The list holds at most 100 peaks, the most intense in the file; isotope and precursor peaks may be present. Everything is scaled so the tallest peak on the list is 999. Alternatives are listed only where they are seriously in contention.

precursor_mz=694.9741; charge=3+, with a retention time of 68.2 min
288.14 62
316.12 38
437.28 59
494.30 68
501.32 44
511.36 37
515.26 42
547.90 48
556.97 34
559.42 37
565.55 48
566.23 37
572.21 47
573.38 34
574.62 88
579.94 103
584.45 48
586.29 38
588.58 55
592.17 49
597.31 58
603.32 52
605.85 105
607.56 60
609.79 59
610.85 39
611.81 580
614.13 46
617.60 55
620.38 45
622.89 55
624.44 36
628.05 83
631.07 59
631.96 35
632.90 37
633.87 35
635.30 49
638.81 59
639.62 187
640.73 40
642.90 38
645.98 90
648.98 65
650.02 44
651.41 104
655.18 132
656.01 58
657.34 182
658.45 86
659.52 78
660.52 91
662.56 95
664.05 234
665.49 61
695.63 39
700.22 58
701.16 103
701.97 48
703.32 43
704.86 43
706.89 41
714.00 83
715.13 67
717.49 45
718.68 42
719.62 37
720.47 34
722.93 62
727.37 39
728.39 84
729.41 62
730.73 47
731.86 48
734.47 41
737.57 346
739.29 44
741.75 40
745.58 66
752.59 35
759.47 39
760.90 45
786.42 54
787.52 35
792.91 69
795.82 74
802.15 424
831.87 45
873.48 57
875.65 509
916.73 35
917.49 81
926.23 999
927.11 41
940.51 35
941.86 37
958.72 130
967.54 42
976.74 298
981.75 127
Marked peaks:
mz,ion
494.30,y4
657.34,y5
873.48,y7
579.94,y9^2+
737.57,y12^2+
802.15,y13^2+
875.65,y14^2+
926.23,y15^2+
976.74,y16^2+
651.41,y16^3+
739.29,b6
605.85,b10^2+
714.00,b12^2+
664.05,y11-H2O^2+
728.39,y12-H2O^2+
658.45,y5 isotope
Peptide: MTTFEEGERESEYGYVR
Match probability: 99%
Modified residues: none
Calculated monoisotopic mass: 2081.9000 Da
Explained intensity: 42%
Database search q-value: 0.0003
Measured neutral mass: 2081.900 Da
Order taken from the database: G7-E8, R9-E10, S11-E12, G14-R17

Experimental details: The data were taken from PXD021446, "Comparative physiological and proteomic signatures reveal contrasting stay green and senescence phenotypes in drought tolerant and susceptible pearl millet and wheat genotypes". Species in the dataset: Triticum aestivum and [Pennisetum] glaucum subsp. monodii. The sample: extract: total protein, SDS-PAGE pre-fractionated, in-gel tryptic digest. The peptides come from proteins digested with trypsin. Measured on LTQ Orbitrap Elite (CID). Low-resolution MS/MS; allow 0.5 m/z on fragment masses.